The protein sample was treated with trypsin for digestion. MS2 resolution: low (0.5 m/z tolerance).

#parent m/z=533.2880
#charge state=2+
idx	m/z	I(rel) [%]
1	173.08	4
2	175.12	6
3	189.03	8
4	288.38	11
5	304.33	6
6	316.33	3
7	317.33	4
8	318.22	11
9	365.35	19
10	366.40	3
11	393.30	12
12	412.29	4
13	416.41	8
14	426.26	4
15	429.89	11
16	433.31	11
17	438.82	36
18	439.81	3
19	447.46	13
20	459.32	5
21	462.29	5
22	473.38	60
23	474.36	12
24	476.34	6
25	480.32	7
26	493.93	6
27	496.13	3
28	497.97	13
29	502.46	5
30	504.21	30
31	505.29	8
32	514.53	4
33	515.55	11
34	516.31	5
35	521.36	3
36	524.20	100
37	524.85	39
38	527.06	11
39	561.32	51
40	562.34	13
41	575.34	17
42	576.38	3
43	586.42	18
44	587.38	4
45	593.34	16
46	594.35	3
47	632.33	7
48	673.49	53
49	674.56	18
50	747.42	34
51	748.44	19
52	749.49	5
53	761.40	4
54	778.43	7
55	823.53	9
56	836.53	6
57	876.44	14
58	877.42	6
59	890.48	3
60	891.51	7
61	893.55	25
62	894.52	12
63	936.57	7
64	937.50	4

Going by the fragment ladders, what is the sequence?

Precursor: m/z 533.2880; charge: 2+; neutral mass: 1064.561 Da.

y-ion series, C-terminus onward, starting at 19.018 (water plus a proton):
y1 175.12: +156.10 = R
y2 288.38: +113.26 = L/I
y3 416.41: +128.03 = K/Q
y4 473.38: +56.97 = G
y5 586.42: +113.04 = L/I
y6 673.49: +87.07 = S
y7 836.53: +163.04 = Y
y8 893.55: +57.02 = G
Subtract the last y ion from the whole peptide (MH+): 172.02 = perhaps A + T, or D + G (order unknown)

b series, read from the N-terminus, beginning at a proton (1.007):
b2 173.08: +172.07 = perhaps A + T, or D + G (order unknown)
b4 393.30: +220.22 = perhaps G + Y (order unknown)
b5 480.32: +87.02 = S
b6 593.34: +113.02 = L/I
b8 778.43: +185.09 = perhaps A + N, or G + K/Q (order unknown)
b9 891.51: +113.08 = L/I
Step from the last b ion to MH+ less water: 156.05 = R

Combined: <172.07>GYSLG(K/Q)LR. These steps give only the mass of each gap. Mass does not tell L from I, so L stands for either.

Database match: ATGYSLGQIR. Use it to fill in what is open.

The gap of 172.07 is AT, calculated 172.085.
Peptide mass: 1064.561 Da (calculated).

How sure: 0.99
Peak assignments: y1 (175.12), y2 (288.38), y3 (416.41), y4 (473.38), y5 (586.42), y6 (673.49), y7 (836.53), y8 (893.55), y8++ (447.46), y9++ (497.97), b2 (173.08), b4 (393.30), b5 (480.32), b6 (593.34), b8 (778.43), b9 (891.51), y8-NH3 (876.44), b5-H2O (462.29), b6-H2O (575.34), b7-H2O (632.33), b8-NH3 (761.40), a4 (365.35), precursor-H2O++ (524.20), y4 iso1 (474.36), b6-H2O iso1 (576.38), y5 iso1 (587.38), b6 iso1 (594.35), y6 iso1 (674.56), y8-NH3 iso1 (877.42), y8 iso1 (894.52)